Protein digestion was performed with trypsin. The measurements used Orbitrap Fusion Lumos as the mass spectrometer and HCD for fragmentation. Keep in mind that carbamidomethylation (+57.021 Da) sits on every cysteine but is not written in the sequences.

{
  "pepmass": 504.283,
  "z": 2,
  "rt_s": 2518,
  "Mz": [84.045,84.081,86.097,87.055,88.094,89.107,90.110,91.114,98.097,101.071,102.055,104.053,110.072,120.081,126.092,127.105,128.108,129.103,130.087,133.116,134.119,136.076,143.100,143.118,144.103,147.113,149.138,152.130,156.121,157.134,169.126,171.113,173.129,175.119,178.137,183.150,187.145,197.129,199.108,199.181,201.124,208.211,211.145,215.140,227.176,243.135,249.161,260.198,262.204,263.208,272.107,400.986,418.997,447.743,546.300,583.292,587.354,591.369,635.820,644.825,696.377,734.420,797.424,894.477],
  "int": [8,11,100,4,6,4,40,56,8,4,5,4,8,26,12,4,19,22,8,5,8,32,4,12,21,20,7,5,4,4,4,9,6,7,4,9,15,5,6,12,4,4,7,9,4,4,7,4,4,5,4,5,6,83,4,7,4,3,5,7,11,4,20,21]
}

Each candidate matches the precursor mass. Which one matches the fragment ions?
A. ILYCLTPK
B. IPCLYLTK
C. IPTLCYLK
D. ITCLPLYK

C
Compare the matched b and y ions: 4 for A, 5 for B, 8 for C and 4 for D.

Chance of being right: 99%
Peak annotations:
84.081  immonium K-NH3
86.097  immonium L/I
129.103  y1-H2O
130.087  y1-NH3
136.076  immonium Y
147.113  y1
171.113  internal-PT-CO
183.150  a2
187.145  internal-TL-CO
197.129  internal-TL-H2O
199.108  internal-PT
211.145  b2
215.140  internal-TL
260.198  y2
447.743  y7^2
583.292  y4
696.377  y5
797.424  y6
894.477  y7